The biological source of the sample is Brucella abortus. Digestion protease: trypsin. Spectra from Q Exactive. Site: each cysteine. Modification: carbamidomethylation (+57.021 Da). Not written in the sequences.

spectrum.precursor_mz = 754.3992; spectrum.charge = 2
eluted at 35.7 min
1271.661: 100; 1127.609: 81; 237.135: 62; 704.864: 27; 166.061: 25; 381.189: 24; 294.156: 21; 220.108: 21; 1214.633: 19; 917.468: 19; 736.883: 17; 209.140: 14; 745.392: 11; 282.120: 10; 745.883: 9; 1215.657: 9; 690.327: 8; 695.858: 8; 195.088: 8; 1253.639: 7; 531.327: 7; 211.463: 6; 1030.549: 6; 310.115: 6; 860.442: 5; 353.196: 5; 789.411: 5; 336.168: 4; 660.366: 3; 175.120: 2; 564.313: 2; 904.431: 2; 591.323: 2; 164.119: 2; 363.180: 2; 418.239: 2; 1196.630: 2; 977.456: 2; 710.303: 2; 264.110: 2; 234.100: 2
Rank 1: VHGSPLGAEEIAATR
Reliability: confident
Other candidates: none in contention
Mods: none; Monoisotopic mass: 1506.7791 Da; Precursor error: +3.2 ppm; Intensity explained: 81%; Precursor neutral mass: 1506.784 Da
Matched peaks:
175.120 y1
195.088 HG internal
209.140 a2
237.135 b2
264.110 HGS-H2O internal
282.120 HGS internal
294.156 b3
363.180 b4-H2O
381.189 b4
418.239 y4
531.327 y5
564.313 y11++
591.323 b6
660.366 y6
695.858 y14-H2O++
704.864 y14++
745.392 precursor-H2O++
745.883 precursor-NH3++
789.411 y7
860.442 y8
917.468 y9
977.456 b10
1030.549 y10
1127.609 y11
1196.630 y12-H2O
1214.633 y12
1253.639 y13-H2O
1271.661 y13